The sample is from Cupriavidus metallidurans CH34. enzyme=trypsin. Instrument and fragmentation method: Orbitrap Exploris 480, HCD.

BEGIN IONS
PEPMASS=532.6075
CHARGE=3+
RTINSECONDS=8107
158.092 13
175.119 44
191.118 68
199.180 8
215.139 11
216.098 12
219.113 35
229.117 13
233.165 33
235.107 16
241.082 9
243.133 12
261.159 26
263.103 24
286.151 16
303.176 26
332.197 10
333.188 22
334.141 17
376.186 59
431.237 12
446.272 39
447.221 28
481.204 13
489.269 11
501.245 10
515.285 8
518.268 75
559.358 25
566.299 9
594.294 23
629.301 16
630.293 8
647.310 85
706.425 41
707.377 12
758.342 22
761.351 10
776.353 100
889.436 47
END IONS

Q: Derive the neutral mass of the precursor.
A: 1594.801 Da; that is (m/z − 1.00728) times 3.

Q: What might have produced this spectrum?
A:
1) AFIDFLLEESQQR, probability 99%

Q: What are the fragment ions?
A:
158.092 y1-NH3
175.119 y1
191.118 a2
215.139 int. LE-CO
216.098 int. SQ
219.113 b2
229.117 int. ID
233.165 int. FI-CO
235.107 int. DF-CO
243.133 int. LE
261.159 int. FI
263.103 int. DF
286.151 y2-NH3
303.176 y2
332.197 b3
376.186 int. FID
431.237 y3
447.221 b4
489.269 int. IDFL
501.245 y4-NH3
518.268 y4
566.299 y9-H2O^2+
594.294 b5
629.301 y5-H2O
647.310 y5
707.377 b6
758.342 y6-H2O
776.353 y6
889.436 y7

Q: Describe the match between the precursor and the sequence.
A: The calculated m/z is 532.6070, so the error is +1.0 ppm.

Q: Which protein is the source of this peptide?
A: Transcriptional regulator, LysR family (Rmet_3570, Q1LHD4), residues 284 to 296.